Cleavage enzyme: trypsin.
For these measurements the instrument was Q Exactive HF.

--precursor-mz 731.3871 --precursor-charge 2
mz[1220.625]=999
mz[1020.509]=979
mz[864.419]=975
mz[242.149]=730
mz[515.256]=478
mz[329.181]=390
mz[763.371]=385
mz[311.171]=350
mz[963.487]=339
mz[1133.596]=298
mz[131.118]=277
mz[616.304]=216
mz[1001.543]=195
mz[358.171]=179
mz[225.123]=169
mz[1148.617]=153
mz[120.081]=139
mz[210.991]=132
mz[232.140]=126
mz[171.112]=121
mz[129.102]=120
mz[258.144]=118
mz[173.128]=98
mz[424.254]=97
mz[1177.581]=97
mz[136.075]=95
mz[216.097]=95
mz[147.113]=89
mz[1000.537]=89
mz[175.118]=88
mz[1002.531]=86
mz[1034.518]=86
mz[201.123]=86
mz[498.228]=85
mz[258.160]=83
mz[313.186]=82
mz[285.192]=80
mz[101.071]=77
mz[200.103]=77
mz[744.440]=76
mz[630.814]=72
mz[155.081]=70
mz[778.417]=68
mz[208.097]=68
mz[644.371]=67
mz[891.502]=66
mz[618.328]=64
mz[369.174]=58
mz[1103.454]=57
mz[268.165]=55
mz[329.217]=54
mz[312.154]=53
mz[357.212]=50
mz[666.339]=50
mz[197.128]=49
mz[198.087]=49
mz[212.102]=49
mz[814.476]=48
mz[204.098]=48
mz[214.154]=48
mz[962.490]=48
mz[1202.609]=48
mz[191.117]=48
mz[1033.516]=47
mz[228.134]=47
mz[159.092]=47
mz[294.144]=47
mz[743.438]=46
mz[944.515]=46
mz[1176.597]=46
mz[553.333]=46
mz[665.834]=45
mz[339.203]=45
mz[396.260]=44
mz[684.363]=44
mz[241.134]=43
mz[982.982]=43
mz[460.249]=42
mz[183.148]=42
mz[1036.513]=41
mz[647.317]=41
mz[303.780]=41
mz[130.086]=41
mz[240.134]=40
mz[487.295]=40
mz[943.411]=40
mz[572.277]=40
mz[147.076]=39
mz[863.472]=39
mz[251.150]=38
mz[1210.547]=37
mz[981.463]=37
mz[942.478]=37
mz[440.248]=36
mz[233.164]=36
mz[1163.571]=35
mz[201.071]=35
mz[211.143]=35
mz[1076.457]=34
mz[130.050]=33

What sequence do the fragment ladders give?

The precursor at m/z 731.3871, charge 2+, has a neutral mass of 1460.760 Da.

The y series is read from the C-terminus and starts from water plus a proton (19.018):
y1 175.118: +156.100 = R
y2 232.140: +57.022 = G
y ion 515.256: +283.116 = a mass that would fit P + W
y ion 616.304: +101.048 = T
y ion 763.371: +147.067 = F
y ion 864.419: +101.048 = T
y ion 963.487: +99.068 = V
y ion 1020.509: +57.022 = G
y ion 1133.596: +113.087 = L/I
y ion 1220.625: +87.029 = S
From: last y ion; to: whole peptide (MH+); difference: 241.14 = a mass that would fit L/I + Q

b series, reading in from the N-terminus, initial value a proton (1.007):
b2 242.149: +241.142 = a mass that would fit L/I + Q
b3 329.181: +87.032 = S

That gives <gap 241.142>SLGVTFT<gap 283.116>GR; these steps do not settle the rest. Mass does not tell L from I, so L stands for either.

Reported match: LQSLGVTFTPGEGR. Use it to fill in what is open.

The gap of 241.142 is LQ, calculated 241.143.
The gap of 283.116 is PGE, calculated 283.117.
The whole peptide comes to 1460.762 Da, against 1460.760 measured.

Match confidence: 99%
Annotated peaks: [(175.118, "y1"), (232.140, "y2"), (515.256, "y5"), (616.304, "y6"), (763.371, "y7"), (864.419, "y8"), (963.487, "y9"), (1020.509, "y10"), (1133.596, "y11"), (1220.625, "y12"), (242.149, "b2"), (329.181, "b3"), (498.228, "y5-NH3"), (1202.609, "y12-H2O"), (665.834, "y13-H2O(2+)"), (225.123, "b2-NH3"), (311.171, "b3-H2O"), (312.154, "b3-NH3"), (424.254, "b4-H2O"), (214.154, "a2"), (155.081, "internal-PG"), (171.112, "internal-LG"), (173.128, "internal-SL-CO"), (198.087, "internal-QS-H2O"), (201.123, "internal-SL"), (216.097, "internal-QS"), (240.134, "internal-SLG-H2O"), (258.144, "internal-SLG"), (357.212, "internal-SLGV"), (101.071, "Imm-Q"), (120.081, "Imm-F"), (666.339, "y13-H2O(2+)+i")]